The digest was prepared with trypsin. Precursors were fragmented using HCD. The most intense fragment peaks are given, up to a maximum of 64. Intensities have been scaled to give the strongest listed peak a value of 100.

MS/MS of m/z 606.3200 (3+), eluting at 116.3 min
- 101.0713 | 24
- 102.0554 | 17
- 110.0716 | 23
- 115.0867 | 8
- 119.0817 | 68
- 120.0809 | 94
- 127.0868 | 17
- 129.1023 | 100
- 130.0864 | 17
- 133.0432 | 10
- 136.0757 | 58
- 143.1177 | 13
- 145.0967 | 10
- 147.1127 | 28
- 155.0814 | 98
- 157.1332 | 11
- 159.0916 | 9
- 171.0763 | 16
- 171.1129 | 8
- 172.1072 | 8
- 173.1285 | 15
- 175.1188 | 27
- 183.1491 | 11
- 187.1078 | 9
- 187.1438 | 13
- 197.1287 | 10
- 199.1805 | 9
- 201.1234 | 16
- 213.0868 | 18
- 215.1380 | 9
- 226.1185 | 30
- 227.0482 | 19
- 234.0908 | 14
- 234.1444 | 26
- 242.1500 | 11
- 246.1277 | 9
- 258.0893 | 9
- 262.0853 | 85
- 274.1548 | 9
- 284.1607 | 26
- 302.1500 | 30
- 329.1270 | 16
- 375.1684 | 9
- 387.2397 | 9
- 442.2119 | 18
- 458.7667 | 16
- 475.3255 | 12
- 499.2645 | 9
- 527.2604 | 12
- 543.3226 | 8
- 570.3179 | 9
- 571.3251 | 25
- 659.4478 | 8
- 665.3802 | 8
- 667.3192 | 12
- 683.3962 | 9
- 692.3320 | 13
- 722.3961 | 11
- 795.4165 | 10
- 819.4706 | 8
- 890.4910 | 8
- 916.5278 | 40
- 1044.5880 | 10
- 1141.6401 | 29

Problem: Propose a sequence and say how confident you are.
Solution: TC(cam)LPGFPGAPC(cam)AIKISK
Estimated confidence: high
Runners-up: none found

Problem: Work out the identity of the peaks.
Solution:
imm F 120.08
y1-H2O+ 129.10
y1-NH3+ 130.09
imm C(cam) 133.04
y1+ 147.11
int PGA 226.12
a2+ 234.09
y2+ 234.14
b2+ 262.09
int PGF 302.15
int APC(cam) 329.13
b3+ 375.17
int PC(cam)AI 442.21
y8++ 458.77
y4+ 475.33
int PGFPGA 527.26
y11++ 571.33
y6+ 659.45
y7+ 819.47
y8+ 916.53
y10+ 1044.59
y11+ 1141.64